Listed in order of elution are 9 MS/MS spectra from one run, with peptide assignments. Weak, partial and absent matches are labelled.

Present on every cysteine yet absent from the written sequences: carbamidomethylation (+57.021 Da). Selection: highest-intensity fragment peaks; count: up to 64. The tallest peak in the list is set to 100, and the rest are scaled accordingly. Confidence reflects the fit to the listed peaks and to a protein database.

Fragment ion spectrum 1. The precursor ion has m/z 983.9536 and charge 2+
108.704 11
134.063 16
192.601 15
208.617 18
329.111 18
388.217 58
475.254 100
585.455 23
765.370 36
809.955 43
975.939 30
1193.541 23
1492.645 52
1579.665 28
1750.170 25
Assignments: y4 (388.217), y5 +S (475.254), b7 (765.370), b14 (1492.645), b15 +S (1579.665)
Suggested sequence: AHRGTQNPSQDQGN[+0.9840]SPSGK 50%; else AHRGTQNPSQ[+0.9840]DQGNSPSGK 5%; else other 45%

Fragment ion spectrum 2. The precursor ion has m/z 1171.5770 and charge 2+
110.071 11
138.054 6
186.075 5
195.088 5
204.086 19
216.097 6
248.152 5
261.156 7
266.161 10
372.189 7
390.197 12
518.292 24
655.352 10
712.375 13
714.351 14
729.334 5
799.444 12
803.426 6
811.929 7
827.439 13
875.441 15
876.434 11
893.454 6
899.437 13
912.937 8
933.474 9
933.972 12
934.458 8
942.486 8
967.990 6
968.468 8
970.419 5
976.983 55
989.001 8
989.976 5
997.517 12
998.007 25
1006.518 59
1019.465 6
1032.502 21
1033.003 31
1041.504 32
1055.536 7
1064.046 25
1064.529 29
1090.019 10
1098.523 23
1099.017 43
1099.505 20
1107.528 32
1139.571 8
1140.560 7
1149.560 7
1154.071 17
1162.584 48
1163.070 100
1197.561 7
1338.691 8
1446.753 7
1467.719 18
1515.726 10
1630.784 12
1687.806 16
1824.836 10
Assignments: y2 +NK (261.156), y3 +E (390.197), y4 +K (518.292), y5 +H (655.352), y6 +G (712.375), y7 +Y (875.441), y13 (1515.726), y16++ +VRI (942.486), y17++ +Q (1006.518), y18++ +N[+0.9840] (1064.046), b2 +SQ (216.097), b6 (714.351), b7 +I (827.439), b10 +PSQ (1139.571), b12 +AQ (1338.691), b13 +E (1467.719), b14 +Y (1630.784), b15 +G (1687.806), b16 +H (1824.836), b16++ (912.937), b17++ +K (976.983), b18++ +E (1041.504), b19++ +N (1098.523), y3-H2O (372.189), y16-H2O++ (933.474), y16-NH3++ (933.972), y17-H2O++ (997.517), y17-NH3++ (998.007), y18-NH3++ (1055.536), b17-H2O++ (967.990), b17-NH3++ (968.468), b18-H2O++ (1032.502), b18-NH3++ (1033.003), b19-NH3++ (1090.019), a7 (799.444), prec-H2O++ (1162.584), prec-NH3++ (1163.070), int(GH) (195.088), int(HK) (266.161), H immonium (110.071), b19++ isotope (1099.017)
Suggested sequence: SQN[+0.9840]QVRIPSQAQEYGHKENK 90%; else SQNQ[+0.9840]VRIPSQAQEYGHKENK 5%

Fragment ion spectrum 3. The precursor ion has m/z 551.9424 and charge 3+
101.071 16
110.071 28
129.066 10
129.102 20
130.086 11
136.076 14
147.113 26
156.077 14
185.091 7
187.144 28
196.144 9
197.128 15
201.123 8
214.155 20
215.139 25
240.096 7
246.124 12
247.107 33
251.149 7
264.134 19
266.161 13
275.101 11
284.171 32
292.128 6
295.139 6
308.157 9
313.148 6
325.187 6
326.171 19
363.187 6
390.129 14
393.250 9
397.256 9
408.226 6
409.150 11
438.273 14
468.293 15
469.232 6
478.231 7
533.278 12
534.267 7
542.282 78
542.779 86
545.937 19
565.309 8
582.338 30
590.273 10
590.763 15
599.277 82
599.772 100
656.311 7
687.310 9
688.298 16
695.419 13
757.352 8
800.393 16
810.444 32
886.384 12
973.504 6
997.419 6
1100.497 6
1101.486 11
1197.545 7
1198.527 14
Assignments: y1 +K (147.113), y3 +SQ[+0.9840] (363.187), y6 +QEH (757.352), y7 +E (886.384), y9 +SQ (1101.486), y10 +P (1198.527), y10++ (599.772), y11++ +I (656.311), y1-H2O (129.102), y1-NH3 (130.086), y8-NH3 (997.419), y10-H2O++ (590.763), b3-H2O (325.187), b3-NH3 (326.171), b4-H2O (438.273), a1 (101.071), a2 (214.155), prec-H2O+++ (545.937), int(PSQ-H2O) (295.139), int(PSQ) (313.148), H immonium (110.071)
Suggested sequence: QITIPSQEQEHSQ[+0.9840]K 95%

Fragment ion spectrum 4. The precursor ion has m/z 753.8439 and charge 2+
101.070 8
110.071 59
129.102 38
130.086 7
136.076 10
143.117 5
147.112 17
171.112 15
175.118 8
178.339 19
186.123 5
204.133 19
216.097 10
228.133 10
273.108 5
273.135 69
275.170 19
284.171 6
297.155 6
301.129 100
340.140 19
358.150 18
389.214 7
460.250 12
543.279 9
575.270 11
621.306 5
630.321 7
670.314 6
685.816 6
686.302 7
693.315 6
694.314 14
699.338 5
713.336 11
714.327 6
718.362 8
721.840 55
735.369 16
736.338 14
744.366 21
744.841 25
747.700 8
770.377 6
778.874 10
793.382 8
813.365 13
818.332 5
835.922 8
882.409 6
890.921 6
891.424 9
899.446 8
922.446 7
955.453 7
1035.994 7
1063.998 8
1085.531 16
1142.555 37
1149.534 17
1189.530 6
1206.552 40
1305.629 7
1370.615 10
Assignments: y1 +K (147.112), y2 +G (204.133), y3 +A (275.170), y4 +N (389.214), y5 +A (460.250), y7 +SM[+15.9949] (694.314), y8 +V (793.382), y11 +P[+15.9949]GW (1149.534), y11++ (575.270), y12 +G (1206.552), b2 +HY (301.129), b3 +G (358.150), b7 (813.365), y1-H2O (129.102), y1-NH3 (130.086), y2-H2O (186.123), y7-CH4SO (630.321), y11-CH4SO (1085.531), y12-CH4SO (1142.555), y12-NH3 (1189.530), b3-H2O (340.140), a2 (273.135), prec-CH4SO++ (721.840), prec-H2O++ (744.841), H immonium (110.071), Y immonium (136.076)
Suggested sequence: HYGP[+15.9949]GWVSM[+15.9949]ANAGK 50%; else HYGPGW[+15.9949]VSM[+15.9949]ANAGK 25%; else other 25%

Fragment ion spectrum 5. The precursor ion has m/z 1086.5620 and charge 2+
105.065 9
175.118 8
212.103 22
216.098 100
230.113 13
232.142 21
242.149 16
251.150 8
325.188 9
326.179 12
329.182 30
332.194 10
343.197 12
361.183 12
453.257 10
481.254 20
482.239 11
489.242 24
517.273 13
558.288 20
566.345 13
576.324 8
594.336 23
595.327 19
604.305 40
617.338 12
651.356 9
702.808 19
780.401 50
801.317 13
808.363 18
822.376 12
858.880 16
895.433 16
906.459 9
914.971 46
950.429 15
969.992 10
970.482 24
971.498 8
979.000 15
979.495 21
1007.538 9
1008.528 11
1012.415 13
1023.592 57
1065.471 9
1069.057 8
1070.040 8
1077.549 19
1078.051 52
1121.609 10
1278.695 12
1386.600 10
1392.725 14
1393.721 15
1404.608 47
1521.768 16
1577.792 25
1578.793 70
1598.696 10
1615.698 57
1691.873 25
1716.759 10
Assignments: y1 +R (175.118), y2 +G (232.142), y3 +E (361.183), y4 +Q (489.242), y5 +K (617.338), y6 +Y (780.401), y7 +N[+0.9840] (895.433), y9 +LL (1121.609), y13 (1521.768), y14 +G (1578.793), y15 +L (1691.873), y16++ +H (914.971), y17++ +Q (979.000), b4 (481.254), b5 +L (594.336), b6 +G (651.356), b13 (1392.725), y17-H2O++ (969.992), y17-NH3++ (970.482), b3-H2O (326.179), b5-H2O (576.324), a4 (453.257), a5 (566.345), prec-H2O++ (1077.549), prec-NH3++ (1078.051), int(SQ) (216.098), int(QL) (242.149), int(HL) (251.150), y17++ isotope (979.495), b13 isotope (1393.721)
Suggested sequence: SKQHLGGSQQLLN[+0.9840]YKQEGR 99%

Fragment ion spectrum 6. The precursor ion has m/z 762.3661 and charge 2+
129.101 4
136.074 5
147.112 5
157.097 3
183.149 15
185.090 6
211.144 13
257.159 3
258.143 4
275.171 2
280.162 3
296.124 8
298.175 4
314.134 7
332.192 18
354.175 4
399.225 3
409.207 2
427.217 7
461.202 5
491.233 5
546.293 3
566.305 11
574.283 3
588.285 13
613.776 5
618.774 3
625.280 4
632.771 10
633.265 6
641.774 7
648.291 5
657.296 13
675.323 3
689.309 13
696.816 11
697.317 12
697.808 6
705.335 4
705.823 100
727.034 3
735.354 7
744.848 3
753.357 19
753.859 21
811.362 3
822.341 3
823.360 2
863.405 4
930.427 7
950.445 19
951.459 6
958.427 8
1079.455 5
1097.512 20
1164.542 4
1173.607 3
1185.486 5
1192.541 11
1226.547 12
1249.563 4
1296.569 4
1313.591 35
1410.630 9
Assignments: no ion series assigned
Suggested sequence: no peptide assigned

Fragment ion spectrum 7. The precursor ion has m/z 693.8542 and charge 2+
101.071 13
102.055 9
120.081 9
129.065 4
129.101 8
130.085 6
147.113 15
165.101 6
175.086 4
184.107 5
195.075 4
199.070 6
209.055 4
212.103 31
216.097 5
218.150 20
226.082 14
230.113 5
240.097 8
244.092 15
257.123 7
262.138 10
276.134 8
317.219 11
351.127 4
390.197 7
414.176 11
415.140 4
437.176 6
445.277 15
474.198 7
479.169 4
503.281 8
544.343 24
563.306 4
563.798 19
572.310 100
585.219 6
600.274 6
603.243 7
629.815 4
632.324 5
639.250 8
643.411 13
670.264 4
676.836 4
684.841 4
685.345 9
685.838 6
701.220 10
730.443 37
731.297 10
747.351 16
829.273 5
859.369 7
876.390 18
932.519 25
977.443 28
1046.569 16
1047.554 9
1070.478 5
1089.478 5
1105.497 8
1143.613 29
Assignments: y1 +K (147.113), y2 +A (218.150), y3 +V (317.219), y4 +Q (445.277), y5 +V (544.343), y6 +V (643.411), y7 +S (730.443), y8 +W[+15.9949] (932.519), y9 +N (1046.569), y10 +P (1143.613), y10++ (572.310), b2 +EN (244.092), b9 (1070.478), y1-H2O (129.101), y1-NH3 (130.085), y10-H2O++ (563.306), y10-NH3++ (563.798), b2-H2O (226.082), b4-H2O (437.176), b5-H2O (639.250), a1 (102.055), a2 (216.097), prec-H2O++ (684.841), prec-NH3++ (685.345), int(NP-CO) (184.107), int(NP) (212.103), int(PNW[+15.9949]) (414.176), int(PNW[+15.9949]SV) (600.274), Q immonium (101.071)
Suggested sequence: ENPNW[+15.9949]SVVQVAK 90%

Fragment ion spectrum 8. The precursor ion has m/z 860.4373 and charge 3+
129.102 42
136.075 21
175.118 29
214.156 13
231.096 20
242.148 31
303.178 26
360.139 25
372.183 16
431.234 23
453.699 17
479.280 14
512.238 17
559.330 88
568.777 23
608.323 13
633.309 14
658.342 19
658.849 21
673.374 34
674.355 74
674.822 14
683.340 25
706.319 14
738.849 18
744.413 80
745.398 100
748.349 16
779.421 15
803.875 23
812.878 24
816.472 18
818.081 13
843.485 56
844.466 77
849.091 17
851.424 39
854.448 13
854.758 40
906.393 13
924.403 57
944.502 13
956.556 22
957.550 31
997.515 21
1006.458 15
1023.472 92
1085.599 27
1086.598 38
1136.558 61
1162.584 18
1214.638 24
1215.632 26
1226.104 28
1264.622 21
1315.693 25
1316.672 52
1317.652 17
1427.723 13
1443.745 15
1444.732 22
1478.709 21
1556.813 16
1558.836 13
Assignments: y1 +R (175.118), y2 +Q (303.178), y3 +Q (431.234), y4 +K (559.330), y5 +N (673.374), y6 +A (744.413), y7 +V (843.485), y8 +L (956.556), y9 +E (1085.599), y10 +E (1214.638), y11 +T (1315.693), y11++ (658.342), y12 +Q (1443.745), y13 +L (1556.813), y22++ (1226.104), b4 (372.183), b9 (924.403), b10 +V (1023.472), b10++ (512.238), b11 +L (1136.558), b11++ (568.777), b12 +Q (1264.622), b13++ +T (683.340), y16-H2O++ (944.502), b9-H2O (906.393), b9-H2O++ (453.699), b10-NH3 (1006.458), b13-NH3++ (674.822), b14-H2O++ (738.849), b15-NH3++ (803.875), prec-H2O+++ (854.448), prec-NH3+++ (854.758), int(LQ-CO) (214.156), int(TE) (231.096), int(LQ) (242.148), int(TEE) (360.139), Y immonium (136.075), y11++ isotope (658.849), y10 isotope (1215.632)
Suggested sequence: KQ[+0.9840]GGSQSSYVLQTEELVANKQQR 60%; else KQGGSQ[+0.9840]SSYVLQTEELVANKQQR 25%; else other 15%

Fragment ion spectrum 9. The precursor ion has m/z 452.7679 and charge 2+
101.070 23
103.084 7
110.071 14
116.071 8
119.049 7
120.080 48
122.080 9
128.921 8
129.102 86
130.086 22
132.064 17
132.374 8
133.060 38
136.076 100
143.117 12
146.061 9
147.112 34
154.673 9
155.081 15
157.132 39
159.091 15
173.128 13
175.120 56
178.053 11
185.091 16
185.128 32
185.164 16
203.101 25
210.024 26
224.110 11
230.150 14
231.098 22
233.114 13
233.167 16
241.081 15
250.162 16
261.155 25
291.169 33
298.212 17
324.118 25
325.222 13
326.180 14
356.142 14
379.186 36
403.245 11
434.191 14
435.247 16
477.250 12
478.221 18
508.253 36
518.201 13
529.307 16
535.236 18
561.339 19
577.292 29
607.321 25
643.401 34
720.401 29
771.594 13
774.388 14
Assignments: y1 +R (175.120), y4 +LM[+31.9898]G (508.253), y5 +V (607.321), y6 +L (720.401), b2 +AL (185.128), b3 +L (298.212), a2 (157.132)
Suggested sequence: ALLVLM[+31.9898]GR 85%; else other 15%

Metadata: Material from Homo sapiens was analysed. Sample details: material: sperm; extract: acid-extracted protamines, gel bands of protamine 1 and 2. Peptides were produced with trypsin as the protease. Instrument used: Orbitrap Fusion Lumos.